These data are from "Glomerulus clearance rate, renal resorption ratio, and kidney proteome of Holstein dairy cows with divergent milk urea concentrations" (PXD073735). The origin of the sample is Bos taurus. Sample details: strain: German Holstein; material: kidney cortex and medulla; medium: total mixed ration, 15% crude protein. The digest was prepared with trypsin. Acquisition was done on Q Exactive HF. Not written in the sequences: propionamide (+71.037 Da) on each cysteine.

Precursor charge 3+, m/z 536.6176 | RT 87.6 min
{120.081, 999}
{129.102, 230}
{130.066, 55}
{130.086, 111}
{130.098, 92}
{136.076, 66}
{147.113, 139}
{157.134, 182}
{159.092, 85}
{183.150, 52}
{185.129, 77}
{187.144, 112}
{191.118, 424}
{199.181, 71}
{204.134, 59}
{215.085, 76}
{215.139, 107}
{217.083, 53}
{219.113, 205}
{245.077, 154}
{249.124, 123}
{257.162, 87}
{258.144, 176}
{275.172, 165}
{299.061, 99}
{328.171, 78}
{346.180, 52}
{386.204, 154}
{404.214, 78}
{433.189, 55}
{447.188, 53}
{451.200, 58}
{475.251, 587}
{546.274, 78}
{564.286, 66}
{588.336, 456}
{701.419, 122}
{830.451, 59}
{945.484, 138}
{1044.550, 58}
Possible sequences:
#1 AFMTLVDELIAEQK (confidence 99%)
Calculated monoisotopic mass: 1606.8276 Da; Precursor error: +2.1 ppm; Cleavages seen: 10 of 13
Fragment ions:
{120.081, 999} immonium F
{129.102, 230} y1-18
{130.066, 55} ?
{130.086, 111} y1-17
{130.098, 92} ?
{136.076, 66} ?
{147.113, 139} y1
{157.134, 182} IA-28 internal
{159.092, 85} ?
{183.150, 52} ?
{185.129, 77} IA internal
{187.144, 112} TL-28 internal
{191.118, 424} a2
{199.181, 71} ?
{204.134, 59} ?
{215.085, 76} ?
{215.139, 107} TL internal
{217.083, 53} DE-28 internal
{219.113, 205} b2
{245.077, 154} DE internal
{249.124, 123} ?
{257.162, 87} y2-18
{258.144, 176} y2-17
{275.172, 165} y2
{299.061, 99} ?
{328.171, 78} MTL-18 internal
{346.180, 52} MTL internal
{386.204, 154} y3-18
{404.214, 78} y3
{433.189, 55} b4-18
{447.188, 53} ?
{451.200, 58} b4
{475.251, 587} y4
{546.274, 78} b5-18
{564.286, 66} b5
{588.336, 456} y5
{701.419, 122} y6
{830.451, 59} ?
{945.484, 138} y8
{1044.550, 58} y9